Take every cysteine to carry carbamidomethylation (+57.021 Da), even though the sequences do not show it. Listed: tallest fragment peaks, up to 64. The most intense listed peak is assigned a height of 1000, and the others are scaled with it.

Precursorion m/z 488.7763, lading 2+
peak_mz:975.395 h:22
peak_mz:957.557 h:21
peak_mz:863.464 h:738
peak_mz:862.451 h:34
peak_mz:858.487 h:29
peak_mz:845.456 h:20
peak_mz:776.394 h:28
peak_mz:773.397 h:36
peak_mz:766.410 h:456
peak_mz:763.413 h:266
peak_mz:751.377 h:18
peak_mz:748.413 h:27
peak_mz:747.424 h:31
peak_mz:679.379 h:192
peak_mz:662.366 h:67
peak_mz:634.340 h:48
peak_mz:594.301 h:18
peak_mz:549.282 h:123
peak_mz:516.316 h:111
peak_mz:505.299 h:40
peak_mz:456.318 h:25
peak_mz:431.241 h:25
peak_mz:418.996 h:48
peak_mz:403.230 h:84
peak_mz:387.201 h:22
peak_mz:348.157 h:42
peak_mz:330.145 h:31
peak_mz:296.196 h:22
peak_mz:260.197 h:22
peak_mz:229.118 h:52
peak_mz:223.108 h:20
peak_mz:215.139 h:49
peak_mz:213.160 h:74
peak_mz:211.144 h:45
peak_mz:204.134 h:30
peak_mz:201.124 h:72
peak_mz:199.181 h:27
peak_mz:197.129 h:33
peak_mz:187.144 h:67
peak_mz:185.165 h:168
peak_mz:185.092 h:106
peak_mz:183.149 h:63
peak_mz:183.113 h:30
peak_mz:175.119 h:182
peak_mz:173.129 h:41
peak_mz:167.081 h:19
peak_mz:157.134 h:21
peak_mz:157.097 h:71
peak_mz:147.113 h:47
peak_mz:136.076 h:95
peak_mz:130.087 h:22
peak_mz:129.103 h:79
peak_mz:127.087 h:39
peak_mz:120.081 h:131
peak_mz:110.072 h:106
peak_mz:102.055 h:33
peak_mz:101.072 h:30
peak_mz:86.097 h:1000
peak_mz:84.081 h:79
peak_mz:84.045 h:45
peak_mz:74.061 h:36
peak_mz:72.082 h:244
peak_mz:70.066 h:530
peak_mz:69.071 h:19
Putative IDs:
1. IPSYILDR	99%
Calculated mass: 975.5389 Da
Precursor error: -0.9 ppm
Matched intensity: 62%
Bonds covered: 6 of 7
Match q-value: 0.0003
Source protein: Uncharacterized protein (HWQ14_02115, A0A7H8U9J0)
Location: 257-264
Neutral mass: 975.538 Da
Stretches of unproven order: L6-D7
Interpreted peaks:
  70.066 immonium P
  86.097 immonium L/I
  136.076 immonium Y
  157.097 int(PS-CO)
  167.081 int(PS-H2O)
  175.119 y1
  183.149 a2
  185.092 int(PS)
  201.124 int(LD-CO)
  211.144 b2
  229.118 int(LD)
  330.145 int(PSY-H2O)
  348.157 int(PSY)
  403.230 y3
  516.316 y4
  679.379 y5
  766.410 y6
  845.456 y7-H2O
  863.464 y7

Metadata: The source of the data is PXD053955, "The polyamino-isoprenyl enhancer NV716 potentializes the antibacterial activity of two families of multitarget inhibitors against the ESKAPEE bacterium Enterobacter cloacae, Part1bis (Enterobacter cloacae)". Taxonomy: Enterobacter cloacae. The sample: strain: ATCC 23355; material: cell lysate; extract: streptavidin enrichment of click-labelled proteins. The digest was prepared with trypsin. Mass spectrometer: Q Exactive Plus. The peak lists were processed by MaxQuant, which moves fragments of known charge to their 1+ m/z.